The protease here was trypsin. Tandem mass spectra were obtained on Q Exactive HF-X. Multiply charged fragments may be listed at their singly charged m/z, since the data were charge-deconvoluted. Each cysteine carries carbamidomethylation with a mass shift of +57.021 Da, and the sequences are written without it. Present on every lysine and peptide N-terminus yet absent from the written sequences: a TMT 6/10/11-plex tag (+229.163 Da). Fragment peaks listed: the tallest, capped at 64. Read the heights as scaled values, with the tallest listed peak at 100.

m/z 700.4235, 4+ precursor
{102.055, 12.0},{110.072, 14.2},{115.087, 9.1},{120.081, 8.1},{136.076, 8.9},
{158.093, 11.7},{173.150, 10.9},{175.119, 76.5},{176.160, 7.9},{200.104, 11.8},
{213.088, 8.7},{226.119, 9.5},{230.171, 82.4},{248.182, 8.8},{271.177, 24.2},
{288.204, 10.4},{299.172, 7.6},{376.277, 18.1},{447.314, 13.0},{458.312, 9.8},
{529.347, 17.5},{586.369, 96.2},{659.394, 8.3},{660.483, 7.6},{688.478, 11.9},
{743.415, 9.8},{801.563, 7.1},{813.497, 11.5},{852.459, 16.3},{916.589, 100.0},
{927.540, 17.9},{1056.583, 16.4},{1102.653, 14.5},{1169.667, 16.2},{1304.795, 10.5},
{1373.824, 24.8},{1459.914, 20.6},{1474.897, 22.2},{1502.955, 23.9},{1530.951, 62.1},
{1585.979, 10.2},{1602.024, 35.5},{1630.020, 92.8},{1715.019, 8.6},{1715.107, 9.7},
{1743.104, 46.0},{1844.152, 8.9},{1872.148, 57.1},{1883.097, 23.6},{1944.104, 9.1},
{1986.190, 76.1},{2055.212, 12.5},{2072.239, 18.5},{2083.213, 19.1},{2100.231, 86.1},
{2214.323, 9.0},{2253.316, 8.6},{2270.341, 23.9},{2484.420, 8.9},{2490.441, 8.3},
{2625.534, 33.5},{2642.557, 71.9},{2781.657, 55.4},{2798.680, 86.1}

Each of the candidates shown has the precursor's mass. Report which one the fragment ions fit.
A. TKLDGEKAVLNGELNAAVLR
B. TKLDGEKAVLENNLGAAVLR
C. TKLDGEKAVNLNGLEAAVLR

Candidate B. b and y ions matched: 16 for A, 22 for B and 14 for C.

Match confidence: 0.99
What each peak is:
| m/z | ion |
|---|---|
| 175.119 | y(1) +R |
| 288.204 | y(2) +L |
| 458.312 | y(4) +AV |
| 529.347 | y(5) +A |
| 586.369 | y(6) +G |
| 813.497 | y(8) +NL |
| 927.540 | y(9) +N |
| 1056.583 | y(10) +E |
| 1169.667 | y(11) +L |
| 1883.097 | y(16) |
| 688.478 | b(2) +TK |
| 801.563 | b(3) +L |
| 916.589 | b(4) +D |
| 1102.653 | b(6) +GE |
| 1459.914 | b(7) +K |
| 1530.951 | b(8) +A |
| 1630.020 | b(9) +V |
| 1743.104 | b(10) +L |
| 1872.148 | b(11) +E |
| 1986.190 | b(12) +N |
| 2100.231 | b(13) +N |
| 2270.341 | b(15) +LG |
| 158.093 | y(1)-NH3 |
| 271.177 | y(2)-NH3 |
| 2083.213 | b(13)-NH3 |
| 2253.316 | b(15)-NH3 |
| 660.483 | a(2) |
| 1502.955 | a(8) |
| 1602.024 | a(9) |
| 1715.107 | a(10) |
| 1844.152 | a(11) |
| 2072.239 | a(13) |
| 2798.680 | prec |
| 200.104 | int. GAA |
| 299.172 | int. GAAV |
| 102.055 | imm. E |
| 230.171 | cleaved tag |